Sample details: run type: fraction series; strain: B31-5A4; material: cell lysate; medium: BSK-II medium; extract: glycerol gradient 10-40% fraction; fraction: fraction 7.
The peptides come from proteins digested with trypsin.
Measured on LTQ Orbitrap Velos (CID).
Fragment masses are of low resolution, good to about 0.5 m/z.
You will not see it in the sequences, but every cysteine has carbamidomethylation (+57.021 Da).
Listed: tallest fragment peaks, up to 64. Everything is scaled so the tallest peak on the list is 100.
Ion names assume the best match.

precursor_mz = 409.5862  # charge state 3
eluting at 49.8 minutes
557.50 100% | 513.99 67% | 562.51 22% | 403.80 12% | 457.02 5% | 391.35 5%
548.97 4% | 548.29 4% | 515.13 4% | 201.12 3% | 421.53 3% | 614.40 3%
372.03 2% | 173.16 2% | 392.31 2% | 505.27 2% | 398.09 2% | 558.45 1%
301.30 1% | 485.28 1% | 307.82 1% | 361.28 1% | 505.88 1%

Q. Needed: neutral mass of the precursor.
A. That works out to 1225.737 Da: (m/z − 1.00728) × 3.

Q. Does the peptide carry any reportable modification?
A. None.

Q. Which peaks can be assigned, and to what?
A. y11^2+ = 557.50, y10^2+ = 513.99, precursor-H2O^3+ = 403.80, y9^2+ = 457.02, y11-H2O^2+ = 548.29, b2 = 201.12, y8^2+ = 421.53, y6 = 614.40, a2 = 173.16, b5 = 485.28

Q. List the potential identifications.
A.
- LSNAVKVTLGPK (prob. 0.99)

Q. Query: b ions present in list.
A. b2 and b5.